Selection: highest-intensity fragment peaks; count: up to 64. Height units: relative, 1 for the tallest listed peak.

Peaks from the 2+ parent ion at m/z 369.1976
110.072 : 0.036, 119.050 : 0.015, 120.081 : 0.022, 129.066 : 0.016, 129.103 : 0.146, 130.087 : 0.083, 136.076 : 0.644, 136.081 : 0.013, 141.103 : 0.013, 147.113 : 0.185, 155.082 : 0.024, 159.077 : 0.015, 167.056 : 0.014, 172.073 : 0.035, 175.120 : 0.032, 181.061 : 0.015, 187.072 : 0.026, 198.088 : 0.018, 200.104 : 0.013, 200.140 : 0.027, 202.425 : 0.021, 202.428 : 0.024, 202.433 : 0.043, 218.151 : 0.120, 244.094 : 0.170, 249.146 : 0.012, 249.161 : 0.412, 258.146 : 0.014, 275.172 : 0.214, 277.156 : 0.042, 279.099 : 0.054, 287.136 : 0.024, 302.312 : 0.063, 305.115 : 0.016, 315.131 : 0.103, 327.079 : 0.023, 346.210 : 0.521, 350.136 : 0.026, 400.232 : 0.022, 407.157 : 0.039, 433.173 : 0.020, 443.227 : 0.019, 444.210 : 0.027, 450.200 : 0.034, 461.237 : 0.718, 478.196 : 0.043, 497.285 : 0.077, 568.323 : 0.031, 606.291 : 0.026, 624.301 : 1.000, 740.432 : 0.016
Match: IYDAGAK - high
Modifications: none
Formula: C33H52N8O11
Theoretical neutral mass: 736.3756 Da
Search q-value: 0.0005
Taxon: Bos taurus
Measured neutral mass: 736.381 Da
Stretches of unproven order: none
Identified fragments: 624.30 -> y6 | 461.24 -> y5 | 136.08 -> Imm-Y | 346.21 -> y4 | 249.16 -> a2 | 275.17 -> y3 | 147.11 -> y1 | 244.09 -> internal DAG | 129.10 -> y1-H2O | 218.15 -> y2 | 315.13 -> internal DAGA | 130.09 -> y1-NH3 | 279.10 -> internal YD | 277.16 -> b2 | 407.16 -> internal YDAG | 200.14 -> y2-H2O | 444.21 -> y5-NH3 | 187.07 -> internal DA | 350.14 -> internal YDA | 606.29 -> y6-H2O | 443.23 -> y5-H2O | 129.07 -> internal AG | 159.08 -> internal DA-CO | 258.15 -> y3-NH3 | 200.10 -> internal AGA

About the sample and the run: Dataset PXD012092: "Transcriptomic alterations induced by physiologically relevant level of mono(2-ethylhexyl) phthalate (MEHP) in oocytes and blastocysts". organism=Bos taurus. The sample: material: in vitro matured oocytes (pool of 200). The digestion used trypsin. Source instrument: Q Exactive.